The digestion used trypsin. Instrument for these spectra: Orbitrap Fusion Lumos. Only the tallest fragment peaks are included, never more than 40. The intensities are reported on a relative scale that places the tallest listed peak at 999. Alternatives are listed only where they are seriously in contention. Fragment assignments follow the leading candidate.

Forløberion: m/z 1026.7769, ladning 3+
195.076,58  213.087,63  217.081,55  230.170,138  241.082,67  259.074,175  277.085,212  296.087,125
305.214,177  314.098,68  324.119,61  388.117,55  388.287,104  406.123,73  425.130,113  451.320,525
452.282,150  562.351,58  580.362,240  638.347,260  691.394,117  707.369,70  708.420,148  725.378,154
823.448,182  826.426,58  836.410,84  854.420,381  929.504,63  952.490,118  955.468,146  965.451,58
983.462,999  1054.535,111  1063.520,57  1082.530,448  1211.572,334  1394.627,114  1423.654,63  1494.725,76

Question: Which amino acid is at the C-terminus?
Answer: K, lysine.

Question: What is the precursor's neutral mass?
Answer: It comes to 3077.309 Da, via (m/z − 1.00728) × 3.

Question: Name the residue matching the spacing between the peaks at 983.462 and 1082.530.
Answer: A residue mass of 99.068, that of valine (V), matches the observed gap of 99.068.

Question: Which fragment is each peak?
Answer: 217.081: ES internal; 259.074: EM[Oxidation]-H2O internal; 277.085: EM[Oxidation] internal; 305.214: tag ion; 451.320: y1; 452.282: b1; 562.351: y2-H2O; 580.362: y2; 638.347: b3; 691.394: y3-NH3; 707.369: b4-H2O; 708.420: y3; 725.378: b4; 823.448: y4; 826.426: a5; 836.410: b5-H2O; 854.420: b5; 952.490: y5; 955.468: a6; 965.451: b6-H2O; 983.462: b6; 1054.535: a7; 1063.520: y6-H2O; 1082.530: b7; 1211.572: b8; 1394.627: y9-H3PO4; 1423.654: b10-CH4SO

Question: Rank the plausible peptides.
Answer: [TMTpro]-FGESEEVEM[Oxidation]EVES[Phospho]DEEDQEK[TMTpro] [secure]